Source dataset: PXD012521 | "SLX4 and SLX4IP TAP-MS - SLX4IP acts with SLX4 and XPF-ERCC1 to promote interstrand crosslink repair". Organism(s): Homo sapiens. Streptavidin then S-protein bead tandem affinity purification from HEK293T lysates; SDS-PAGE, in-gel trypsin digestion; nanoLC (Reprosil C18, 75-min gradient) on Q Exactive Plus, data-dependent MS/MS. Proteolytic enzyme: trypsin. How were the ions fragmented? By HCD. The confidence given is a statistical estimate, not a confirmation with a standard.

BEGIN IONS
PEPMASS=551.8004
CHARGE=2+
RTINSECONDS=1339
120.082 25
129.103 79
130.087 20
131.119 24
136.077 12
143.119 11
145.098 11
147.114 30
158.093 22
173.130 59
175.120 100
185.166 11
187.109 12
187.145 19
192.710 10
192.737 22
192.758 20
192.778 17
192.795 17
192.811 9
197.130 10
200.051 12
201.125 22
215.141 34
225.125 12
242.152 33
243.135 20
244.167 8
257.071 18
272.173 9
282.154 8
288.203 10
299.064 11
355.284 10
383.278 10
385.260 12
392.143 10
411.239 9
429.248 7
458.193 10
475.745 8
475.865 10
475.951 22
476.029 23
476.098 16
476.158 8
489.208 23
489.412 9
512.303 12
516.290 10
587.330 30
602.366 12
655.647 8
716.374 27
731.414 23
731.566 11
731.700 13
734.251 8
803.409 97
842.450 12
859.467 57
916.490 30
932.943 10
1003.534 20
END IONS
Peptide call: VSLSEANVQR (prob. 0.99)
Modified residues: none | Elemental formula: C45H79N15O17 | Error: +7.6 ppm | Backbone bonds with an ion: 6 of 9 | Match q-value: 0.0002 | Protein: Kelch repeat and BTB domain-containing protein 7 (KBTBD7, Q8WVZ9) | Species: Homo sapiens | Measured neutral mass: 1101.586 Da | Residues the ladder does not order: V1-S2, N7-Q9
Peak labels: y1 at 175.120, y4 at 516.290, y5 at 587.330, y6 at 716.374, y7 at 803.409, y8 at 916.490, b2 at 187.109, y1-NH3 at 158.093